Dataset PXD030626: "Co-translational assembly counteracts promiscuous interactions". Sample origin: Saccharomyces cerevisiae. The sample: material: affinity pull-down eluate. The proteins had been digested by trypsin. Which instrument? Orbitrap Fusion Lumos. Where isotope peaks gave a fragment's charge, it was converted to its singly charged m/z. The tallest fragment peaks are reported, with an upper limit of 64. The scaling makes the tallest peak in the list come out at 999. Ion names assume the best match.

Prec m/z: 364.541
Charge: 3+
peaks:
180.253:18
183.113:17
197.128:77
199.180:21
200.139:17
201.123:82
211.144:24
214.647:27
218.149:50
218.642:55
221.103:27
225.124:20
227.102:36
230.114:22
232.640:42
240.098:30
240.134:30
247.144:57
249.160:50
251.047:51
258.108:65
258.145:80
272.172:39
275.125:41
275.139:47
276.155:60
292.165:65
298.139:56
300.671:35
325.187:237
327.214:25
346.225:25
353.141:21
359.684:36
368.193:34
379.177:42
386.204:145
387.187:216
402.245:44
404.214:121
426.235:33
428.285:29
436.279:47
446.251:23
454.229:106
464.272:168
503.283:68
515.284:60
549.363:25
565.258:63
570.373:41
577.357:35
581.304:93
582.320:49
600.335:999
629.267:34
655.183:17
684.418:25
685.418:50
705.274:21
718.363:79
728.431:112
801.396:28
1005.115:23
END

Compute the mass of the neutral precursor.
A neutral mass of 1090.601 Da follows from (m/z − 1.00728) × 3.

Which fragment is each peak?
- 276.155: y2
- 404.214: y3
- 503.283: y4
- 600.335: y5
- 300.671: y5^2
- 728.431: y6
- 446.251: y7^2
- 201.123: b2
- 258.145: y2-18
- 386.204: y3-18
- 387.187: y3-17
- 582.320: y5-18
- 183.113: b2-18
- 197.128: internal PV
- 230.114: internal QE-28
- 240.098: internal QE-18
- 258.108: internal QE
- 292.165: internal YK
- 325.187: internal PVQ
- 454.229: internal PVQE

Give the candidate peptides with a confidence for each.
SIYKPVQEK (firm)

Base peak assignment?
The peak at m/z 600.335 is assigned to y5, which represents the last 5 residues (PVQEK), charge 1+.